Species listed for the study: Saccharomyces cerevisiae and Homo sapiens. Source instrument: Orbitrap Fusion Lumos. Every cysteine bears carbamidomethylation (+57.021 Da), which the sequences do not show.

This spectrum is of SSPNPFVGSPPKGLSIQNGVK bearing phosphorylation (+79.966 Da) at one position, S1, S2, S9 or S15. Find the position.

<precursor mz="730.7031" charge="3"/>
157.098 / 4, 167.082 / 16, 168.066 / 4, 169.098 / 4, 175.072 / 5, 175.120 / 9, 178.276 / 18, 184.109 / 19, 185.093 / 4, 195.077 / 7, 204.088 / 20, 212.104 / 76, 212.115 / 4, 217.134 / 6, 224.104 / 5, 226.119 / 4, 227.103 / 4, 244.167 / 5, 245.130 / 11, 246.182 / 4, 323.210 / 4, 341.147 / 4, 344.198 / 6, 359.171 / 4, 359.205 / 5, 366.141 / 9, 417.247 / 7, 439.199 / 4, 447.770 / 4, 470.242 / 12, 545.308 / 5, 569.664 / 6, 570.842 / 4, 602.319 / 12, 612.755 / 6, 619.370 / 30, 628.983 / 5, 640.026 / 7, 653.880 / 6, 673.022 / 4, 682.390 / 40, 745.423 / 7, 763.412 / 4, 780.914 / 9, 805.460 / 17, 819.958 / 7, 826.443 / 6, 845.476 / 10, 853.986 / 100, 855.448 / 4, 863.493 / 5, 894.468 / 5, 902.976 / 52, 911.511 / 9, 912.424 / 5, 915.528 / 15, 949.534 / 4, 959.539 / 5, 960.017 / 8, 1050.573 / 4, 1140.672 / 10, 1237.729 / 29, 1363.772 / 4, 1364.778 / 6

The modification must be on S9, not on S15, to fit y12^2+ at 619.370, y9 at 915.528 and y12 at 1237.729. On the basis of b2 at 175.072, y15^2+ at 780.914 and y17^2+ at 902.976, the site that fits is S9, not S2. b2 at 175.072, y15^2+ at 780.914 and y17^2+ at 902.976: consistent with S9, not with S1. The answer is S9, corresponding to SSPNPFVGS(+79.97)PPKGLSIQNGVK.

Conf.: confident
Fragment matches: 157.098 internal VG | 167.082 internal SP-18 | 175.072 b2 | 184.109 internal PN-28 | 185.093 internal SP | 212.104 internal PN | 217.134 internal PF-28 | 245.130 internal PF | 246.182 y2 | 323.210 internal PPK | 344.198 internal PFV | 359.171 internal NPF | 417.247 y4 | 545.308 y5 | 570.842 y11^2+ | 619.370 y12^2+ | 653.880 y13-98^2+ | 682.390 y14-98^2+ | 745.423 y7 | 780.914 y15^2+ | 805.460 y16-98^2+ | 853.986 y17-98^2+ | 894.468 y17-17^2+ | 902.976 y17^2+ | 915.528 y9 | 959.539 y19-98^2+ | 1140.672 y11 | 1237.729 y12 | 1363.772 y14-98 | 1364.778 y14-98 13C